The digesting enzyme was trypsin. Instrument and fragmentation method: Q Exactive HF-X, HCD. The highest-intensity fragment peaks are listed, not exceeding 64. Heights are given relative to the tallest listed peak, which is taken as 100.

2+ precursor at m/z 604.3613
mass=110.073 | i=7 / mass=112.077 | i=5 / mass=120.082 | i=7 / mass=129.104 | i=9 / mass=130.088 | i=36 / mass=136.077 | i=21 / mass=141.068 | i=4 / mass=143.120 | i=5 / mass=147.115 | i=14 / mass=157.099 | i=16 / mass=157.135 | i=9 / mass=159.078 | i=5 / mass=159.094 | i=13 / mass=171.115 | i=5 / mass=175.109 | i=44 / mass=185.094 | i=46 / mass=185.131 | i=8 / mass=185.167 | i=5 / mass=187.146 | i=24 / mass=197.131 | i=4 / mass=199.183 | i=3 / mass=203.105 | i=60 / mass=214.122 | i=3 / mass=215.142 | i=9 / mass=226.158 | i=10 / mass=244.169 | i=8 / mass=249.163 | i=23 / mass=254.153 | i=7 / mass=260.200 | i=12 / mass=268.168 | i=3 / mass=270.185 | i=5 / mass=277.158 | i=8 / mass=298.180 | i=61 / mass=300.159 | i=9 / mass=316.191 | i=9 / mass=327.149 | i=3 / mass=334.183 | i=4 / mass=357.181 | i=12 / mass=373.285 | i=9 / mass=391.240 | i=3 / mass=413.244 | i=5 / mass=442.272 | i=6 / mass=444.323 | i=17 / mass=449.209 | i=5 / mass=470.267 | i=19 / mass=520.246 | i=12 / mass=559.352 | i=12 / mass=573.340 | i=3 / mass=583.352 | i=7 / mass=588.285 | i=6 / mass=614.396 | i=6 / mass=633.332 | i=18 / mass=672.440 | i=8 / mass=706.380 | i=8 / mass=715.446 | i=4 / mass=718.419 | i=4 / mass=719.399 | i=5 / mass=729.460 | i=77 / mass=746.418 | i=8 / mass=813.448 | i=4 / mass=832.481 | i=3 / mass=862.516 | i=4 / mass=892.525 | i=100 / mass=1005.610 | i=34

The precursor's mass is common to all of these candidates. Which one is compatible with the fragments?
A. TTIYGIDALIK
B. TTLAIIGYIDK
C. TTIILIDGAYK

A
Matching the b and y ions to the spectrum gives 11 for A, 5 for B and 5 for C.

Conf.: near certain, 99%
Peak annotations:
129.104 → y1-18
130.088 → y1-17
136.077 → imm. Y
143.120 → internal-GI-28
147.115 → y1
157.135 → internal-AL-28
171.115 → internal-GI
175.109 → a2
185.094 → b2-18
185.131 → internal-AL
187.146 → internal-TI-28
197.131 → internal-TI-18
203.105 → b2
215.142 → internal-TI
249.163 → internal-IY-28
260.200 → y2
277.158 → internal-IY
298.180 → b3-18
300.159 → internal-IDA
316.191 → b3
334.183 → internal-IYG
357.181 → internal-GIDA
373.285 → y3
413.244 → internal-IDAL
444.323 → y4
449.209 → internal-YGID
559.352 → y5
672.440 → y6
729.460 → y7
892.525 → y8
1005.610 → y9